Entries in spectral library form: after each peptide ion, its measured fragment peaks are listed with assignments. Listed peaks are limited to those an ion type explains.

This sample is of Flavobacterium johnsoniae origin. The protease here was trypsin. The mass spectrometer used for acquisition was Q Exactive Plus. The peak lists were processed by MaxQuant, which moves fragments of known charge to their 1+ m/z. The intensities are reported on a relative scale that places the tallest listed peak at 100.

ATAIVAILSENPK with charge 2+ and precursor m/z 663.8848
129.102; 3 (y(1)-H2O+)
143.118; 2 (int VA-CO)
145.097; 8 (a(2)+)
147.113; 4 (y(1)+)
155.081; 17 (b(2)-H2O+)
157.133; 13 (int AI-CO)
171.113; 2 (int VA)
173.092; 10 (b(2)+)
185.128; 10 (int AI)
185.165; 5 (int IV-CO)
213.160; 3 (int IV)
217.082; 2 (int SE)
226.118; 78 (b(3)-H2O+)
226.155; 4 (y(2)-H2O+)
244.129; 26 (b(3)+)
244.165; 21 (y(2)+)
284.197; 14 (int AIV)
286.176; 5 (int TAI)
329.218; 30 (a(4)+)
331.124; 4 (int SEN)
339.202; 4 (b(4)-H2O+)
341.182; 8 (y(3)-NH3+)
355.233; 7 (int AIVA)
357.209; 54 (b(4)+)
385.242; 5 (int TAIV)
397.281; 3 (int IVAI)
438.269; 8 (b(5)-H2O+)
444.208; 4 (int LSEN)
456.281; 10 (b(5)+)
469.239; 1 (y(4)-H2O+)
487.252; 9 (y(4)+)
509.307; 7 (b(6)-H2O+)
527.317; 13 (b(6)+)
574.282; 44 (y(5)+)
622.395; 2 (b(7)-H2O+)
640.405; 3 (b(7)+)
687.367; 50 (y(6)+)
800.451; 47 (y(7)+)
871.488; 100 (y(8)+)
970.555; 91 (y(9)+)
1083.638; 13 (y(10)+)
1154.677; 13 (y(11)+)
Probability: 99%

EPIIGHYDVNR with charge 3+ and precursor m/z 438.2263
110.072; 31 (immonium H)
136.075; 32 (immonium Y)
167.092; 15 (int GH-CO)
175.118; 29 (y(1)+)
195.087; 36 (int GH)
199.182; 7 (int II-CO)
209.092; 33 (b(2)-H2O+)
227.177; 7 (int II)
388.231; 10 (y(3)+)
503.257; 16 (y(4)+)
666.321; 80 (y(5)+)
803.378; 57 (y(6)+)
860.399; 100 (y(7)+)
973.487; 55 (y(8)+)
Probability: 99%

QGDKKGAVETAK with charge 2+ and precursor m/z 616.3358
129.102; 55 (y(1)-H2O+)
130.087; 12 (y(1)-NH3+)
147.113; 29 (y(1)+)
186.087; 4 (b(2)+)
218.150; 15 (y(2)+)
283.104; 8 (b(3)-H2O+)
319.198; 22 (y(3)+)
411.197; 4 (b(4)-H2O+)
448.240; 9 (y(4)+)
498.758; 7 (b(10)-H2O++)
534.277; 10 (b(11)-H2O++)
540.282; 7 (b(5)-NH3+)
675.367; 44 (y(7)+)
803.456; 28 (y(8)+)
896.451; 7 (b(9)-NH3+)
931.560; 26 (y(9)+)
1231.665; 100 (p+)
Probability: 99%

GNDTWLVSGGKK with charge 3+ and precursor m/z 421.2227
88.040; 5 (immonium D)
129.102; 93 (y(1)-H2O+)
130.086; 12 (y(1)-NH3+)
147.113; 30 (y(1)+)
155.045; 16 (b(2)-NH3+)
159.091; 54 (immonium W)
172.071; 17 (b(2)+)
238.644; 5 (y(5)++)
330.174; 10 (int SGGK)
389.249; 19 (y(4)+)
476.282; 100 (y(5)+)
575.350; 60 (y(6)+)
688.432; 35 (y(7)+)
874.505; 13 (y(8)+)
Probability: 98%